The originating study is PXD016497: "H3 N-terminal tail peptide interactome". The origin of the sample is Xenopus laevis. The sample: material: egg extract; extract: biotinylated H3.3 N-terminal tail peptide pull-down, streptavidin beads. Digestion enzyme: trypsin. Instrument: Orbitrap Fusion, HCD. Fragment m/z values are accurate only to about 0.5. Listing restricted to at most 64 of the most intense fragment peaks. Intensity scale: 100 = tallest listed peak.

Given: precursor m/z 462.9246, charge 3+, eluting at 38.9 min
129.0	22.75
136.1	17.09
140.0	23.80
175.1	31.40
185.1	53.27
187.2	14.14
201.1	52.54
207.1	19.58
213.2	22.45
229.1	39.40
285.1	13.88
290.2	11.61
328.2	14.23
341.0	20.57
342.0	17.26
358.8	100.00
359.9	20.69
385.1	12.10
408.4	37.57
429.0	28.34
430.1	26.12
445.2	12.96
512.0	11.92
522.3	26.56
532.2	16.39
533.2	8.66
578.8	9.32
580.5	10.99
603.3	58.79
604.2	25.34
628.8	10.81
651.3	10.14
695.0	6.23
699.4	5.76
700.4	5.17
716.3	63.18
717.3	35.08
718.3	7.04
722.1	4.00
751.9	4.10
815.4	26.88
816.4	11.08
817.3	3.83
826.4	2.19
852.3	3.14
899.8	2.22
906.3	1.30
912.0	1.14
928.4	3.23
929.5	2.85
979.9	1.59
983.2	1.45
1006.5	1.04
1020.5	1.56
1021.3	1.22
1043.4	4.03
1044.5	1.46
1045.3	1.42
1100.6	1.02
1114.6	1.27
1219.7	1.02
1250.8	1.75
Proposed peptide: ETLDIVLANKDR
Assignment confidence: toss-up, 50%
Could also be: ETLDLVLANKDR (toss-up, 50%)
These differ only by I and L, which have the same mass.
Peak assignments under the best match: 358.8 -> y6++; 716.3 -> y6+; 603.3 -> y5+; 408.4 -> y7++; 717.3 -> y6+ M+1; 175.1 -> y1+; 815.4 -> y7+; 522.3 -> y9++; 604.2 -> y5+ M+1; 532.2 -> y4+; 290.2 -> y2+; 816.4 -> y7+ M+1; 578.8 -> y10++; 699.4 -> y6-NH3+; 1043.4 -> y9+; 928.4 -> y8+; 1044.5 -> y9+ M+1